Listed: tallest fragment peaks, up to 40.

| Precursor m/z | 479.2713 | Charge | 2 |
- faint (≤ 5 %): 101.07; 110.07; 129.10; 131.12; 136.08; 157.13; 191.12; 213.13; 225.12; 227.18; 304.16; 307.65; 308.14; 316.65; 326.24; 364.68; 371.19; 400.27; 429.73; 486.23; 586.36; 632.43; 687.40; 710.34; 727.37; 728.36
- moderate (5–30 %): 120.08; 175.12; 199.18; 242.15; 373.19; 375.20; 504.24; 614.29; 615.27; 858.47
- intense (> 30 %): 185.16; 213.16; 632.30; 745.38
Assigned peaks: 175.12 y1 | 304.16 y2 | 375.20 y3 | 504.24 y4 | 632.30 y5 | 316.65 y5(2+) | 745.38 y6 | 373.19 y6(2+) | 858.47 y7 | 429.73 y7(2+) | 213.16 b2 | 326.24 b3 | 486.23 y4-H2O | 614.29 y5-H2O | 615.27 y5-NH3 | 307.65 y5-H2O(2+) | 727.37 y6-H2O | 728.36 y6-NH3 | 364.68 y6-NH3(2+) | 185.16 a2 | 199.18 LL-CO internal | 227.18 LL internal | 242.15 LQ internal | 371.19 LQE internal | 101.07 imm Q
Candidate peptides:
  VLLQEAER (confidence 0.99)
Monoisotopic mass: 956.5291 Da
Precursor mass error: -1.1 ppm
Matched intensity: 91%
Backbone bonds with an ion: 7 of 7
Measured neutral mass: 956.528 Da

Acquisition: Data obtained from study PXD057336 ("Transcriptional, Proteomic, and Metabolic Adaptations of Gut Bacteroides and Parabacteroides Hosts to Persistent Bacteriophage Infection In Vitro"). The enzyme used for digestion was trypsin. For these measurements the instrument was Orbitrap Exploris 480 and fragmentation was done by HCD.